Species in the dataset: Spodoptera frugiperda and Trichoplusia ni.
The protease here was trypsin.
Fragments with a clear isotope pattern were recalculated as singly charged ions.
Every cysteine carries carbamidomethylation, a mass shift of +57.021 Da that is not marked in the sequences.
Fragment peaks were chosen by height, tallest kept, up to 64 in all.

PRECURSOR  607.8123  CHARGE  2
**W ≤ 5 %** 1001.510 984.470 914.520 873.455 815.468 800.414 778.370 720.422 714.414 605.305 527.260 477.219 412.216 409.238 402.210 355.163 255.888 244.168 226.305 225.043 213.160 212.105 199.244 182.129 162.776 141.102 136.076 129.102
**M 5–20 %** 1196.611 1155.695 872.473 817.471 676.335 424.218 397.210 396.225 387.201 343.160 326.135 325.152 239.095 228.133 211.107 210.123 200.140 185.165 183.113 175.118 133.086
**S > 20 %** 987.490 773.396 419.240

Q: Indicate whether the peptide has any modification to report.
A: Modifications to report: none.

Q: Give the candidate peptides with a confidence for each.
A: QVDVPAADPFR
Certainty: very strong

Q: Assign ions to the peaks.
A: 175.118 (y1) | 419.240 (y3) | 605.305 (y5) | 676.335 (y6) | 773.396 (y7) | 387.201 (y7++) | 872.473 (y8) | 987.490 (y9) | 228.133 (b2) | 343.160 (b3) | 402.210 (y3-NH3) | 210.123 (b2-H2O) | 211.107 (b2-NH3) | 325.152 (b3-H2O) | 326.135 (b3-NH3) | 424.218 (b4-H2O) | 778.370 (b8-H2O) | 200.140 (a2) | 355.163 (PAAD internal)

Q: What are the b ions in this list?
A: b2 and b3.

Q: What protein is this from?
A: A-kinase anchor protein 17A isoform X1 (LOC113493814, A0A7E5VH53, Trichoplusia ni), residues 187 to 197.

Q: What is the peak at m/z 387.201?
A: That peak, m/z 387.201, is y7++: the last 7 residues (PAADPFR), charge 2+.

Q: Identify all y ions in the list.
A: y1, y3, y5, y6, y7, y8 and y9.